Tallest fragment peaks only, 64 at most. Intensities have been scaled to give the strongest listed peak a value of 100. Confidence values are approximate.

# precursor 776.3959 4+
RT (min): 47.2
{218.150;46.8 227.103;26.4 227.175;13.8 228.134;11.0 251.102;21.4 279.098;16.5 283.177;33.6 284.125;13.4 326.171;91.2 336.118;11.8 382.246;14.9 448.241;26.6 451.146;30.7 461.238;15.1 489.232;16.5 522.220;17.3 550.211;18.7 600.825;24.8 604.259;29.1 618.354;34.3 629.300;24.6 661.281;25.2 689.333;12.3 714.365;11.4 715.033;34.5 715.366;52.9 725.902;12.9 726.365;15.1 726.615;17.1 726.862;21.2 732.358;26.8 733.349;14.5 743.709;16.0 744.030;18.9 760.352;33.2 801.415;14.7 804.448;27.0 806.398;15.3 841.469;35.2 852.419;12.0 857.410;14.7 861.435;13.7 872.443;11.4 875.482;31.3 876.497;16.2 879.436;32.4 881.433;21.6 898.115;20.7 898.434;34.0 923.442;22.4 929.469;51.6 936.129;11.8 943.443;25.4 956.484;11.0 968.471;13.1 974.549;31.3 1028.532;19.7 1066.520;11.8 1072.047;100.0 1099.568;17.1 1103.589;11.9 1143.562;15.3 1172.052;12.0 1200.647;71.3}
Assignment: TVPIDYDGVPK(+57.02)VTYC(+57.02)HPEVASVGITEAK - 30% or TVPIDYDGVPKVTYC(+57.02)H(+57.02)PEVASVGITEAK - 5%
Positional isomers that this scan does not fully resolve.
Labelled peaks, taking the likeliest candidate:
{218.150;46.8[y2] 227.103;26.4[?] 227.175;13.8[?] 228.134;11.0[?] 251.102;21.4[?] 279.098;16.5[?] 283.177;33.6[?] 284.125;13.4[?] 326.171;91.2[internal-PID] 336.118;11.8[internal-YDG] 382.246;14.9[internal-VPK(+57.02)] 448.241;26.6[y4] 451.146;30.7[internal-DYDG] 461.238;15.1[?] 489.232;16.5[internal-PIDY] 522.220;17.3[?] 550.211;18.7[?] 600.825;24.8[y12²⁺] 604.259;29.1[internal-PIDYD] 618.354;34.3[y6] 629.300;24.6[?] 661.281;25.2[internal-PIDYDG] 689.333;12.3[?] 714.365;11.4[?] 715.033;34.5[y19³⁺] 715.366;52.9[y19³⁺+i] 725.902;12.9[?] 726.365;15.1[y26⁴⁺] 726.615;17.1[y26⁴⁺+i] 726.862;21.2[y26⁴⁺+2i] 732.358;26.8[?] 733.349;14.5[?] 743.709;16.0[?] 744.030;18.9[?] 760.352;33.2[?] 801.415;14.7[?] 804.448;27.0[y8] 806.398;15.3[?] 841.469;35.2[?] 852.419;12.0[?] 857.410;14.7[?] 861.435;13.7[?] 872.443;11.4[?] 875.482;31.3[y9] 876.497;16.2[?] 879.436;32.4[?] 881.433;21.6[y16²⁺] 898.115;20.7[y24³⁺] 898.434;34.0[?] 923.442;22.4[?] 929.469;51.6[?] 936.129;11.8[?] 943.443;25.4[b16-NH3²⁺] 956.484;11.0[?] 968.471;13.1[?] 974.549;31.3[y10] 1028.532;19.7[?] 1066.520;11.8[?] 1072.047;100.0[y19²⁺] 1099.568;17.1[?] 1103.589;11.9[y11] 1143.562;15.3[?] 1172.052;12.0[?] 1200.647;71.3[y12]}

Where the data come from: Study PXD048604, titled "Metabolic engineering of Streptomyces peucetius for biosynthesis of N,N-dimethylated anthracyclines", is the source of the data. The analysed material came from Streptomyces peucetius subsp. caesius. Protease: trypsin. Fragmentation was carried out by HCD, with Q Exactive HF as the instrument.